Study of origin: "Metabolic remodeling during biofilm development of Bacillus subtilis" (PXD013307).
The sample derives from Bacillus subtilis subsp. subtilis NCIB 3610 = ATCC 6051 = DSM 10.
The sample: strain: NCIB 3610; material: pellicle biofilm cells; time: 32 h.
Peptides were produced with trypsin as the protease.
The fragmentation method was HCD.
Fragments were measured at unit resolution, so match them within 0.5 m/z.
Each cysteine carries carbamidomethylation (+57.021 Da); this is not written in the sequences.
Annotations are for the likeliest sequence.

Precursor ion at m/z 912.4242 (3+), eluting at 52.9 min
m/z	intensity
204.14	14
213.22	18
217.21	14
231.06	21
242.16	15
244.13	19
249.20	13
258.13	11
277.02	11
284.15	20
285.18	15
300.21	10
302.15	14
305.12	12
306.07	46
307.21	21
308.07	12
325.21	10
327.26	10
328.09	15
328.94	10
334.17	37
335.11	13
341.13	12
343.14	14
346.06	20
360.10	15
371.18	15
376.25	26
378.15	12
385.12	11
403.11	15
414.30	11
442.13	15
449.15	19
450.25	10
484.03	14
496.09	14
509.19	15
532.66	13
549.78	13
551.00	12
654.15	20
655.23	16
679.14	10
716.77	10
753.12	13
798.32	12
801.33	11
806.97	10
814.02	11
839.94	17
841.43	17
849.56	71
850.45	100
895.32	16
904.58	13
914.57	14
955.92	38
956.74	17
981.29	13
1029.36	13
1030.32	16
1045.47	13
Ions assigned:
y(2)+	204.14
y(3)+	305.12
a(2)+	306.07
b(2)+	334.17
y(4)+	376.25
b(3)+	449.15
y(6)+	654.15
b(5)+	679.14
b(14)++	814.02
y(16)++	849.56
y(18)++	955.92
y(9)+	981.29
y(19)++	1029.36
Matches:
- FWDTEFPDPGGTEFKVEVYDATGK	high, 99%
Molecular formula: C127H175N27O41; Calculated mass: 2734.2439 Da; Matched intensity: 29%; Bonds covered: 11 of 23; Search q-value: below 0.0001; From protein: Bacillopeptidase F (bpr, P16397); Protein positions: 1037-1060; Taxon: Bacillus subtilis; Order not fixed by the main ion series: F1-W2, T4-E5, P7-D8, P9-F14, V16-V18, Y19-D20, G23-K24